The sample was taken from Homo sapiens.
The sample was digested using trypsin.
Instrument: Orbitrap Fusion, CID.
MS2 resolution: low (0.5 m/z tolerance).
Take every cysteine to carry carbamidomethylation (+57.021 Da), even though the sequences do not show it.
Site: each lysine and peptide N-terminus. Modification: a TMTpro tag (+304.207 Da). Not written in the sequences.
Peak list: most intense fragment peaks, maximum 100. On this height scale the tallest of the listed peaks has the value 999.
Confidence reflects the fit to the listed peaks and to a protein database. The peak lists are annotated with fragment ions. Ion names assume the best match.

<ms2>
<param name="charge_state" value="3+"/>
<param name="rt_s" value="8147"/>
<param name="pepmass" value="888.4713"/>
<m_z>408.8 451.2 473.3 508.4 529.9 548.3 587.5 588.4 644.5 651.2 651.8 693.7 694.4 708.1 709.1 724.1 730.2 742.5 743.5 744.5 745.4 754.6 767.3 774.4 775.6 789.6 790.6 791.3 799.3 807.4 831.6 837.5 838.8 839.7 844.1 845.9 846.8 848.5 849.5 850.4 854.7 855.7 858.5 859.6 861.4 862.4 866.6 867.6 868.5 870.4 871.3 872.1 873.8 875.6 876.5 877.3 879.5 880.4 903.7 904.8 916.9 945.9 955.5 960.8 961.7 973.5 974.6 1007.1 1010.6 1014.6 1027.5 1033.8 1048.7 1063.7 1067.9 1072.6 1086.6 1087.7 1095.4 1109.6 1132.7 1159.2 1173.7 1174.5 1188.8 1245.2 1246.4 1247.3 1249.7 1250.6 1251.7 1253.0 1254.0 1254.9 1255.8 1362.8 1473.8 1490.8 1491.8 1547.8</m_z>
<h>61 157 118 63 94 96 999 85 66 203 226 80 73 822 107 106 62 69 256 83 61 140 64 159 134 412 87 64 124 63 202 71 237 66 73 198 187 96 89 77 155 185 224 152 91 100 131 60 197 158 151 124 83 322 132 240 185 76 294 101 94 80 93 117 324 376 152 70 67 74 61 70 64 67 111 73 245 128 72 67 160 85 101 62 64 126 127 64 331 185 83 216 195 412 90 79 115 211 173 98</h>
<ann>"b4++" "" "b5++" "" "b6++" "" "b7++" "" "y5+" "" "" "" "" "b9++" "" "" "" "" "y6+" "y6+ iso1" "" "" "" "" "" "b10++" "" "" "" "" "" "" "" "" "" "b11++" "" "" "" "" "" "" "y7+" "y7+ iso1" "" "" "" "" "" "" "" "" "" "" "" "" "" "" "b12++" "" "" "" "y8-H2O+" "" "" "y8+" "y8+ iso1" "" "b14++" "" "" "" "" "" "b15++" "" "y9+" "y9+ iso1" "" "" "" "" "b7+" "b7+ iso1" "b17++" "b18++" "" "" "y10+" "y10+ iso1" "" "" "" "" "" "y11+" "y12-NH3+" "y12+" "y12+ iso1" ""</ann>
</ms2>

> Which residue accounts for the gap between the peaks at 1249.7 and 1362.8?
The difference is 113.1, which corresponds to leucine or isoleucine (L/I), residue mass 113.1.

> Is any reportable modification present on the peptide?
No, nothing to report.

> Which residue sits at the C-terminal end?
The residue is arginine (R).

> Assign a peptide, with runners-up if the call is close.
REPEELDQLYLDDVNEIIR
How sure: near certain

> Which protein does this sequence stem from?
Nuclear factor of activated T-cells, cytoplasmic 1 (NFATC1, O95644), residues 915 to 933.

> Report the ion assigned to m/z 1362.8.
m/z 1362.8 = y11+; the last 11 residues (LYLDDVNEIIR), charge 1+.

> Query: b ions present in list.
b4, b5, b6, b7, b9, b10, b11, b12, b14, b15, b17 and b18.

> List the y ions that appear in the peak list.
y5, y6, y7, y8, y9, y10, y11 and y12.